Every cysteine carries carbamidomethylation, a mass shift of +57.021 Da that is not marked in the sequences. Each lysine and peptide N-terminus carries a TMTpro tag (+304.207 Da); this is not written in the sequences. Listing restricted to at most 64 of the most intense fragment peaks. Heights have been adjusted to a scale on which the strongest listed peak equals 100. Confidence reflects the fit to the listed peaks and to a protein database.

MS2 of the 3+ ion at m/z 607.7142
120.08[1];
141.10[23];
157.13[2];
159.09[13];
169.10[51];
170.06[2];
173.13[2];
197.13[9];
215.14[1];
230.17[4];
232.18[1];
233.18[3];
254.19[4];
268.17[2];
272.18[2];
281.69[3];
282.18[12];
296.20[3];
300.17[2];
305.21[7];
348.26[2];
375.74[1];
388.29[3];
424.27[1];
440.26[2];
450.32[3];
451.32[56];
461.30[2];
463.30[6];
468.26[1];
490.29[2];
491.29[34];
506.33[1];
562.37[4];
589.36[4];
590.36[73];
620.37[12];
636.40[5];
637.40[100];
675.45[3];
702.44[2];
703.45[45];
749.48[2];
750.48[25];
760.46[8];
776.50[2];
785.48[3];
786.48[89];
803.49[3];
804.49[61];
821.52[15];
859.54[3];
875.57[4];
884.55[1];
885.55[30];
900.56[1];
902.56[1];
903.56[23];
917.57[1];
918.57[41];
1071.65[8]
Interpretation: WVITVPAIWK (75%); or WVLTVPAIWK (20%)
Mass alone cannot separate the I and L versions.
Observed mass: 1820.121 Da
Identified fragments (top candidate):
120.08[1] unassigned;
141.10[23] int(PA-CO);
157.13[2] unassigned;
159.09[13] immonium W;
169.10[51] int(PA);
170.06[2] unassigned;
173.13[2] unassigned;
197.13[9] int(VP);
215.14[1] int(IT);
230.17[4] unassigned;
232.18[1] unassigned;
233.18[3] unassigned;
254.19[4] unassigned;
268.17[2] int(VPA);
272.18[2] int(IW-CO);
281.69[3] unassigned;
282.18[12] int(PAI);
296.20[3] unassigned;
300.17[2] int(IW);
305.21[7] tag ion;
348.26[2] unassigned;
375.74[1] y3++;
388.29[3] unassigned;
424.27[1] unassigned;
440.26[2] unassigned;
450.32[3] unassigned;
451.32[56] y1+;
461.30[2] unassigned;
463.30[6] a1+;
468.26[1] int(PAIW);
490.29[2] unassigned;
491.29[34] b1+;
506.33[1] unassigned;
562.37[4] a2+;
589.36[4] unassigned;
590.36[73] b2+;
620.37[12] y2-NH3+;
636.40[5] unassigned;
637.40[100] y2+;
675.45[3] a3+;
702.44[2] unassigned;
703.45[45] b3+;
749.48[2] unassigned;
750.48[25] y3+;
760.46[8] unassigned;
776.50[2] a4+;
785.48[3] unassigned;
786.48[89] b4-H2O+;
803.49[3] unassigned;
804.49[61] b4+;
821.52[15] y4+;
859.54[3] unassigned;
875.57[4] a5+;
884.55[1] unassigned;
885.55[30] b5-H2O+;
900.56[1] unassigned;
902.56[1] unassigned;
903.56[23] b5+;
917.57[1] unassigned;
918.57[41] y5+;
1071.65[8] b7+

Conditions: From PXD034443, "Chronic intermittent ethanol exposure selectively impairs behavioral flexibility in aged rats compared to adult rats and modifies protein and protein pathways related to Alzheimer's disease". This sample is of Rattus norvegicus origin. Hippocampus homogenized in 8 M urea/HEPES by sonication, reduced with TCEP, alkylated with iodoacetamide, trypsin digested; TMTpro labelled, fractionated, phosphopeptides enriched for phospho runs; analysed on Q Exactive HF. Recorded for this sample: material: hippocampus; time: aged (70 weeks old at start); tmt mix: ethanol gavage and water gavage rats; fraction: 8. The proteins had been digested by trypsin. The instrument used was Q Exactive HF.